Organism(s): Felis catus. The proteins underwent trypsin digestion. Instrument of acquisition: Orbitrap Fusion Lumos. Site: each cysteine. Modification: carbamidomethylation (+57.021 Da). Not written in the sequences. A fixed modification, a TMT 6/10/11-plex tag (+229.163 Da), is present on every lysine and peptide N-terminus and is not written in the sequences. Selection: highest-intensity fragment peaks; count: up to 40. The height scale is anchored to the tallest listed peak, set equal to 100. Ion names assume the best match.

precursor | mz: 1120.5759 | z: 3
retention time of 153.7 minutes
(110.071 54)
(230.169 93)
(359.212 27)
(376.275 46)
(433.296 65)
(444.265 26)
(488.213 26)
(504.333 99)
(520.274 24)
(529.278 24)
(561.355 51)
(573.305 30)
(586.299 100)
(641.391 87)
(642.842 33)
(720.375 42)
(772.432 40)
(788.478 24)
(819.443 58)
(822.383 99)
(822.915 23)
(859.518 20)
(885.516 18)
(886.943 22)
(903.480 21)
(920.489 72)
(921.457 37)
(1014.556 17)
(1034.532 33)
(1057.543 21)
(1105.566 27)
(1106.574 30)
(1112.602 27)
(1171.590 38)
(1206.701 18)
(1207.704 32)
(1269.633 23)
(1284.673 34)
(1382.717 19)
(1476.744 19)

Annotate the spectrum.
imm H = 110.071, tag ion = 230.169, y1+ = 376.275, y2+ = 433.296, b2+ = 444.265, int(PFDQ) = 488.213, y3+ = 504.333, b7-H2O++ = 520.274, b7++ = 529.278, b3+ = 573.305, b8++ = 586.299, y4+ = 641.391, b9++ = 642.842, b4+ = 720.375, y5+ = 772.432, b5+ = 819.443, y6+ = 885.516, b6+ = 920.489, y7+ = 1014.556, b7+ = 1057.543, b8+ = 1171.590, b9+ = 1284.673

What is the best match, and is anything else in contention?
#1 VDEFVTHNLPFDQINEAFELMHAGK | 99%

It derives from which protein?
S-(hydroxymethyl)glutathione dehydrogenase (ADH5, A0ABI7ZZ88), residues 342 to 366.

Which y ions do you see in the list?
y1, y2, y3, y4, y5, y6 and y7.

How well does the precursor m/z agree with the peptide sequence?
The m/z should be 1120.5760 in theory, so the error is -0.1 ppm.

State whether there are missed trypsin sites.
No, none.